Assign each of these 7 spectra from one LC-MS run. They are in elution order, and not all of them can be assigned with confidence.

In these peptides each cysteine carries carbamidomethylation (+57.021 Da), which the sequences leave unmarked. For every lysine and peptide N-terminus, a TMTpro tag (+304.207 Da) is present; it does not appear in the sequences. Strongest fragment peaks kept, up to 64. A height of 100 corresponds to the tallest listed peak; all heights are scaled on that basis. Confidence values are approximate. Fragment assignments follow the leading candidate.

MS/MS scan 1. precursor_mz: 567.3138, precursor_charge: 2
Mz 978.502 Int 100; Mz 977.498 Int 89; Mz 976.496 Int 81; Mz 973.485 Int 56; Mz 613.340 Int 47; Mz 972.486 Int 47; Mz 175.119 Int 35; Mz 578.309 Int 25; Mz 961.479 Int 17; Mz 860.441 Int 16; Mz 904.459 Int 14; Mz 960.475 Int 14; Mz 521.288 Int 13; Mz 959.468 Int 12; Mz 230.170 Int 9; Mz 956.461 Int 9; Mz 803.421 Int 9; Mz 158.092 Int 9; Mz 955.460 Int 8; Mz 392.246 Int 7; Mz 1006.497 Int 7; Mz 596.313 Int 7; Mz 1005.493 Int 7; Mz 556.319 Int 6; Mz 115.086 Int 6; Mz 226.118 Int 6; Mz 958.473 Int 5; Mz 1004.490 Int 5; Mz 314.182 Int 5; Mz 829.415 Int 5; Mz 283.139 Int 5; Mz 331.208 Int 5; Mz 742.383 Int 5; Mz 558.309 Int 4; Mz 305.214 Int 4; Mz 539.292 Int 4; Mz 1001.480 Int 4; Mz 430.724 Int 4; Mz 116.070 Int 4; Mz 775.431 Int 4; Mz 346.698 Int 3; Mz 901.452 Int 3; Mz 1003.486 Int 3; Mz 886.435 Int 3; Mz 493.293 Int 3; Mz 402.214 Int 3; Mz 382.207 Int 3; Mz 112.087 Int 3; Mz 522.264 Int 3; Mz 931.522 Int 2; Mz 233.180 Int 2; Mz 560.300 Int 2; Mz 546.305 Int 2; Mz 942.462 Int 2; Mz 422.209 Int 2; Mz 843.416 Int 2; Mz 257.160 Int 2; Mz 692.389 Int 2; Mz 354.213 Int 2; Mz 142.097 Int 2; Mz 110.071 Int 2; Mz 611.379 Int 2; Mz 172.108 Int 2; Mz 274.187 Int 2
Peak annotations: 175.119: y1+ +R, 274.187: y2+ +V, 331.208: y3+ +G, 556.319: y5+ +PQ, 613.340: y6+ +G, 742.383: y7+ +E, 392.246: b1+ +S, 521.288: b2+ +E, 578.309: b3+ +G, 803.421: b5+ +PQ, 860.441: b6+ +G, 158.092: y1-NH3+, 257.160: y2-NH3+, 314.182: y3-NH3+, 539.292: y5-NH3+, 596.313: y6-NH3+, 560.300: b3-H2O+, 843.416: b6-NH3+, 493.293: a2+, 775.431: a5+, 558.309: precursor-H2O++, 283.139: int GPQ, 382.207: int PQGV, 112.087: R-NH3 immonium, 305.214: whole tag
Proposed sequence: SEGPQGVR
Match confidence: confident

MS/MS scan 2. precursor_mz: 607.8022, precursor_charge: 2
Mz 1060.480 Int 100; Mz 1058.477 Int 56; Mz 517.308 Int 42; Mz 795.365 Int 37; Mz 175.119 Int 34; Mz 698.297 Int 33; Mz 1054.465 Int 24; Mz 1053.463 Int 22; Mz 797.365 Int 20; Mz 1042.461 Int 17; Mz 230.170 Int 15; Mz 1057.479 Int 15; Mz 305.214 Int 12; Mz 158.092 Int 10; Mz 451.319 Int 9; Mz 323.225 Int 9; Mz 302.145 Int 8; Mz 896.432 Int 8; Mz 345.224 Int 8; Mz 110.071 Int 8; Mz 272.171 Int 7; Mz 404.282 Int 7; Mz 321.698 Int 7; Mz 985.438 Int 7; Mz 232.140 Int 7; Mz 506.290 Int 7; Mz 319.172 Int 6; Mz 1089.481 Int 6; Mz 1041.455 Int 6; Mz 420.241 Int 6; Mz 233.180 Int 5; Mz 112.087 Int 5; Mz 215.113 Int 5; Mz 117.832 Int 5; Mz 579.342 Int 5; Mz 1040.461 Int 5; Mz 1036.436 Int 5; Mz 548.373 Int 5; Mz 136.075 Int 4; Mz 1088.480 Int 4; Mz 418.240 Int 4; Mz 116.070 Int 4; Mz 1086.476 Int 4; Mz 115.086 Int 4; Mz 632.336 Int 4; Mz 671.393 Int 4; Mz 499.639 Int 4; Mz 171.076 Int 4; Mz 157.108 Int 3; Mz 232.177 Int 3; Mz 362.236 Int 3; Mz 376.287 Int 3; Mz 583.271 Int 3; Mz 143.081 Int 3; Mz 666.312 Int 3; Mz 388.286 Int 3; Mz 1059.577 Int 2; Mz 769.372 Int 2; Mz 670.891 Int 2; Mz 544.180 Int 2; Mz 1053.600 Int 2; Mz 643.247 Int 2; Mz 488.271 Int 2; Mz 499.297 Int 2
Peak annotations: 175.119: y1+ +R, 232.140: y2+ +G, 319.172: y3+ +S, 418.240: y4+ +V, 517.308: y5+ +V, 632.336: y6+ +D, 795.365: y7+ +M(diox), 420.241: b1+ +D, 583.271: b2+ +M(diox), 698.297: b3+ +D, 797.365: b4+ +V, 896.432: b5+ +V, 157.108: y1-H2O+, 158.092: y1-NH3+, 215.113: y2-NH3+, 302.145: y3-NH3+, 499.297: y5-H2O+, 769.372: a4+, 112.087: R-NH3 immonium, 305.214: whole tag
Proposed sequence: DM(diox)DVVSGR
Match confidence: probable

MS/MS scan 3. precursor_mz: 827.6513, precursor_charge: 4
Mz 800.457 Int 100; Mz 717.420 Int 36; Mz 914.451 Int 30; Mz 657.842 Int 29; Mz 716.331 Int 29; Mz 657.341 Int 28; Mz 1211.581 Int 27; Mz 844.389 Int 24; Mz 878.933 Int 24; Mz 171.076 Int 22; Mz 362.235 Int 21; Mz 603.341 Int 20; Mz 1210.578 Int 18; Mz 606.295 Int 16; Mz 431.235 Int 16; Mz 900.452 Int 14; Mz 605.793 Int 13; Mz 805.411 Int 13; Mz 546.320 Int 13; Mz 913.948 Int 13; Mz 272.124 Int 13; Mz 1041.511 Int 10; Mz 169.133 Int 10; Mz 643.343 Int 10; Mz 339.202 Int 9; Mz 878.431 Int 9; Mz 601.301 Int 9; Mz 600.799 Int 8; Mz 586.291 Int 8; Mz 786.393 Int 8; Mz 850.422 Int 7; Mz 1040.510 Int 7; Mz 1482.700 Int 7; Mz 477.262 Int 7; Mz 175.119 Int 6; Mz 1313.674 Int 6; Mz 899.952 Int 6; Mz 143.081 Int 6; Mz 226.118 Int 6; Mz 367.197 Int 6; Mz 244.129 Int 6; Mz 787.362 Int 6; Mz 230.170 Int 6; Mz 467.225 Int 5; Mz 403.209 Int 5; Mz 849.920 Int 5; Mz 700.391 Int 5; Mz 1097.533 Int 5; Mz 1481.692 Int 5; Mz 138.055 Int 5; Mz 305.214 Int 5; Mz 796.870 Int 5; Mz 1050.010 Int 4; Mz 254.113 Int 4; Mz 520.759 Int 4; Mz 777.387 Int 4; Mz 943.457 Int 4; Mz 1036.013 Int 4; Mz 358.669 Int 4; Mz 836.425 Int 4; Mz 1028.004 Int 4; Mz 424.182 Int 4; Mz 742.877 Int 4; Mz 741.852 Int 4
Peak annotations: 175.119: y1+ +R, 431.235: y4+ +AGQ, 716.331: y7+ +P(ox)GD, 358.669: y7++, 787.362: y8+ +A, 844.389: y9+ +G, 943.457: y10+ +V, 1040.510: y11+ +P, 520.759: y11++, 1097.533: y12+ +G, 1210.578: y13+ +P(ox), 605.793: y13++, 1481.692: y16+ +P(ox)GT, 362.235: b1+ +G, 477.262: b2+ +D, 805.411: b5+ +RGD, 403.209: b5++, 600.799: b10++, 1313.674: b11+ +L, 657.341: b11++, 849.920: b15++, 878.431: b16++ +G, 913.948: b17++ +A, 796.870: y18-NH3++, 900.452: b6-H2O+, 226.118: int GPA, 254.113: int P(ox)GT-H2O, 272.124: int P(ox)GT, 339.202: int PAGL, 367.197: int P(ox)GPV, 305.214: whole tag, 601.301: b10++ isotope, 606.295: y13++ isotope, 657.842: b11++ isotope, 850.422: b15++ isotope, 1482.700: y16+ isotope
Proposed sequence: GDRGDP(ox)GPAGLP(ox)GSQGAP(ox)GTP(ox)GPVGAP(ox)GDAGQR
Match confidence: likely

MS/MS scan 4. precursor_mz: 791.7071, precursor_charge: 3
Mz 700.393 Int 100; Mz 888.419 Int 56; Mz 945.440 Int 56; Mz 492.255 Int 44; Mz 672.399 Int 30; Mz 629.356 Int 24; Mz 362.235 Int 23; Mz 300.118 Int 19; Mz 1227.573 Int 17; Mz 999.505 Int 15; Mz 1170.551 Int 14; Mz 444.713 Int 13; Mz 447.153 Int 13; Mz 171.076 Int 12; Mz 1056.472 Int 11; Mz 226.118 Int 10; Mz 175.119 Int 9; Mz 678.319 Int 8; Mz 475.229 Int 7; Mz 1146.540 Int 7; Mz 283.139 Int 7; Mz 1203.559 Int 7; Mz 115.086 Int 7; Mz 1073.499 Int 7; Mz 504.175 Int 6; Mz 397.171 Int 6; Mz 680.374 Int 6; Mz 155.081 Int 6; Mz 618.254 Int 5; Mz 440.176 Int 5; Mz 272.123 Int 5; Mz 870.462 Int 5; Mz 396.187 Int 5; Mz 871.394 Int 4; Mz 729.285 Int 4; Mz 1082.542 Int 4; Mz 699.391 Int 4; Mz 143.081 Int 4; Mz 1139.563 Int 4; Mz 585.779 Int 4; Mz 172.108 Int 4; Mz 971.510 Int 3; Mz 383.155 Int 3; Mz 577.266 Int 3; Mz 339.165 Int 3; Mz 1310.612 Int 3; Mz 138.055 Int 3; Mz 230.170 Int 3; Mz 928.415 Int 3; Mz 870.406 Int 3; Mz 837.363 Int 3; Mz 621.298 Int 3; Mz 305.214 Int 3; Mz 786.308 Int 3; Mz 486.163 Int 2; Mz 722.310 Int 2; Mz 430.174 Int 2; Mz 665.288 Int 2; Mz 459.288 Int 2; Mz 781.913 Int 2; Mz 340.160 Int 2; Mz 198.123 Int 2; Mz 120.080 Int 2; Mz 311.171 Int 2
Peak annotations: 175.119: y1+ +R, 492.255: y4+ +P(ox)GF, 621.298: y5+ +E, 678.319: y6+ +G, 396.187: y7++ +P(ox), 888.419: y8+ +P, 444.713: y8++, 945.440: y9+ +G, 1073.499: y10+ +Q, 1170.551: y11+ +P, 585.779: y11++, 1227.573: y12+ +G, 837.363: y16++, 362.235: b1+ +G, 459.288: b2+ +P, 629.356: b4+ +P(ox)G, 700.393: b5+ +A, 870.462: b7+ +P(ox)G, 999.505: b8+ +E, 1146.540: b9+ +M(ox), 1203.559: b10+ +G, 475.229: y4-NH3+, 870.406: y8-H2O+, 871.394: y8-NH3+, 928.415: y9-NH3+, 1056.472: y10-NH3+, 577.266: y11-NH3++, 1310.612: y13-CH4SO+, 1082.542: b9-CH4SO+, 1139.563: b10-CH4SO+, 672.399: a5+, 971.510: a8+, 143.081: int P(ox)G-CO, 155.081: int GP, 171.076: int P(ox)G, 198.123: int PQ-CO, 226.118: int PQ, 283.139: int GPQ, 300.118: int P(ox)GE, 339.165: int PP(ox)GA, 340.160: int GPQG, 397.171: int PP(ox)GE, 430.174: int M(ox)GPQ, 447.153: int P(ox)GEM(ox), 504.175: int P(ox)GEM(ox)G, 120.080: F immonium, 305.214: whole tag
Proposed sequence: GPP(ox)GAP(ox)GEM(ox)GPQGPP(ox)GEP(ox)GFR
Match confidence: likely

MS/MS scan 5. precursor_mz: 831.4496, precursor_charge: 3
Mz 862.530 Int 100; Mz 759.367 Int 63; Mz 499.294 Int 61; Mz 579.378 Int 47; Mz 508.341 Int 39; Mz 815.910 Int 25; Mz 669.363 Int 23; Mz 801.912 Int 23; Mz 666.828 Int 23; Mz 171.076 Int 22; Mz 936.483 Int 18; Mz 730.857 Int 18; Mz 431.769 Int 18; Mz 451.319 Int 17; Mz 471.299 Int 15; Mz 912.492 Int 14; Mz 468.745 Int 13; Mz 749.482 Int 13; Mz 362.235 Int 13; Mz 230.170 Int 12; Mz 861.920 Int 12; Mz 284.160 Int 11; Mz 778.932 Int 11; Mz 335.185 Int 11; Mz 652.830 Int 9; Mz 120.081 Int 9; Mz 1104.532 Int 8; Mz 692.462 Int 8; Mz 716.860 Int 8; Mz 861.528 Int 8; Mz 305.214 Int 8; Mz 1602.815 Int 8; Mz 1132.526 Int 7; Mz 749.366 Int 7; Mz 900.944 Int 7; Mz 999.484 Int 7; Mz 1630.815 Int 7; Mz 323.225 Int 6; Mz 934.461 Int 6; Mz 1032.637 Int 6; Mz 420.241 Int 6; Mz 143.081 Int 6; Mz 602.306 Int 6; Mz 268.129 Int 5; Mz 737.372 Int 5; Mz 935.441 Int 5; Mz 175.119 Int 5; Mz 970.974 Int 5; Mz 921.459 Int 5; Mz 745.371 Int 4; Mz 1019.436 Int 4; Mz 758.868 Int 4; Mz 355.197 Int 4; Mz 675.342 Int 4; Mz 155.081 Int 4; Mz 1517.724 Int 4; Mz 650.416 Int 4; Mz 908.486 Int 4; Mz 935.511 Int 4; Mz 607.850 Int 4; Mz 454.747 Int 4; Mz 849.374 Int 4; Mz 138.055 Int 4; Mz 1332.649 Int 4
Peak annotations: 451.319: y1+ +K, 508.341: y2+ +G, 579.378: y3+ +A, 692.462: y4+ +L, 749.482: y5+ +G, 862.530: y6+ +P(ox), 431.769: y6++, 1032.637: y8+ +GL, 778.932: y13++, 912.492: y16++ +PP(ox)G, 362.235: b1+ +G, 499.294: b2+ +H, 669.363: b4+ +P(ox)G, 335.185: b4++, 936.483: b7+ +PP(ox)G, 468.745: b7++, 602.306: b10++ +PP(ox)G, 1332.649: b11+ +E, 666.828: b11++, 730.857: b12++ +Q, 1517.724: b13+ +G, 759.367: b13++, 1630.815: b14+ +L, 815.910: b14++, 900.944: b16++ +P(ox)G, 471.299: a2+, 908.486: a7+, 1602.815: a14+, 143.081: int P(ox)G-CO, 155.081: int GP, 171.076: int P(ox)G, 268.129: int P(ox)GP, 284.160: int GLP(ox), 355.197: int P(ox)GLA, 305.214: whole tag
Proposed sequence: GHP(ox)GPP(ox)GPP(ox)GEQGLP(ox)GLAGK
Match confidence: likely

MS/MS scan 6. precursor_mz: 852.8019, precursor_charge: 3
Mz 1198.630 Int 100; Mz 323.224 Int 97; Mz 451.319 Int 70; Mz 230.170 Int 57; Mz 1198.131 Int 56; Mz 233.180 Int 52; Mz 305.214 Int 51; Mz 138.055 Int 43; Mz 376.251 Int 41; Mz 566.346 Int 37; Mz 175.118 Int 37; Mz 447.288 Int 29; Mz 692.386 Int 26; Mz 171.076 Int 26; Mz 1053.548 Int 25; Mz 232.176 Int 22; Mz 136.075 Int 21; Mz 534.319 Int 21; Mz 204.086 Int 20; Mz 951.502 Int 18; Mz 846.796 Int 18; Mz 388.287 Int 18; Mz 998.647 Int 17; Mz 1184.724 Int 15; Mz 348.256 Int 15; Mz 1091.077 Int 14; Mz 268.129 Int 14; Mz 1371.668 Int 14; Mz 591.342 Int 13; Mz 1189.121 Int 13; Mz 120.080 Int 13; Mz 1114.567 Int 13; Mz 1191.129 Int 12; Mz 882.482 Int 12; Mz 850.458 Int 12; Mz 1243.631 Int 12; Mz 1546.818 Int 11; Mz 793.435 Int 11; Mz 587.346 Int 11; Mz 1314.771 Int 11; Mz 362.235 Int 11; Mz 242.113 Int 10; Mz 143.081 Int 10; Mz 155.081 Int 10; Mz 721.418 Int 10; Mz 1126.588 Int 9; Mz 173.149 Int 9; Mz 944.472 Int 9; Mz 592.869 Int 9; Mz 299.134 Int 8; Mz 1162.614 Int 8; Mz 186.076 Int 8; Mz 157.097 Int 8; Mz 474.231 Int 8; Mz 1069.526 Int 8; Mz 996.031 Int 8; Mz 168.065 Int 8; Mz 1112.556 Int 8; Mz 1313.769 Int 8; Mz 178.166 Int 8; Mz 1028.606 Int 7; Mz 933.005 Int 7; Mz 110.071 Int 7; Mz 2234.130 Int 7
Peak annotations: 451.319: y1+ +K, 566.346: y2+ +D, 998.647: y3+ +K, 1184.724: y4+ +W, 592.869: y4++, 1313.769: y5+ +E, 721.418: y6++ +Q, 376.251: b1+ +A, 447.288: b2+ +A, 534.319: b3+ +S, 591.342: b4+ +G, 692.386: b5+ +T, 793.435: b6+ +T, 850.458: b7+ +G, 951.502: b8+ +T, 1114.567: b9+ +Y, 1371.668: b11+ +QE, 348.256: a1+, 846.796: precursor-NH3+++, 136.075: Y immonium, 305.214: whole tag, 1314.771: y5+ isotope
Proposed sequence: AASGTTGTYQEWKDK picked at isotope +1
Match confidence: confident

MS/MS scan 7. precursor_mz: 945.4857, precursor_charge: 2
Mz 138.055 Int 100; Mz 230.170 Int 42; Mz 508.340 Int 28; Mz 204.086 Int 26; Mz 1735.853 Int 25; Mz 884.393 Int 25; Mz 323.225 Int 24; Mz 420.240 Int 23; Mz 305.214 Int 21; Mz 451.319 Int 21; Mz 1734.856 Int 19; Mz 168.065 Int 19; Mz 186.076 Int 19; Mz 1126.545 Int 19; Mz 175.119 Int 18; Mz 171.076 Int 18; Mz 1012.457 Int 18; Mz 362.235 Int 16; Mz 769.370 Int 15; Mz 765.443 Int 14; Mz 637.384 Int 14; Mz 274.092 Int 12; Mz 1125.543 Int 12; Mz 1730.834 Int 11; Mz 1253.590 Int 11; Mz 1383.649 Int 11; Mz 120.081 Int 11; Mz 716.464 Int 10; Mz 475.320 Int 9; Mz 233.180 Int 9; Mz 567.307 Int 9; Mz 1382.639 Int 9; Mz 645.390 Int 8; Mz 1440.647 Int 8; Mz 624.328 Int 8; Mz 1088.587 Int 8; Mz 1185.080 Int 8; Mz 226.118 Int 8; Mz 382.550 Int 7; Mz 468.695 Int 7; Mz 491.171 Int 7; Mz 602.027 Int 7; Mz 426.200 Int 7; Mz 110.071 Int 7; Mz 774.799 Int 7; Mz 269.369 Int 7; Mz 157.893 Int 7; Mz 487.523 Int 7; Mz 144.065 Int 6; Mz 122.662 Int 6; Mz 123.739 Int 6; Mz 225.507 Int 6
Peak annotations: 451.319: y1+ +K, 508.340: y2+ +G, 637.384: y3+ +E, 765.443: y4+ +Q, 420.240: b1+ +N(deam), 567.307: b2+ +F, 769.370: b4+ +SD, 884.393: b5+ +N(deam), 1012.457: b6+ +Q, 1125.543: b7+ +L, 1253.590: b8+ +Q, 1382.639: b9+ +E, 120.081: F immonium, 305.214: whole tag, 1383.649: b9+ isotope
Proposed sequence: N(deam)FSDN(deam)QLQEGK
Match confidence: confident

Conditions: The sample derives from Homo sapiens. The proteins had been digested by trypsin. Instrument and fragmentation method: Orbitrap Exploris 480, HCD.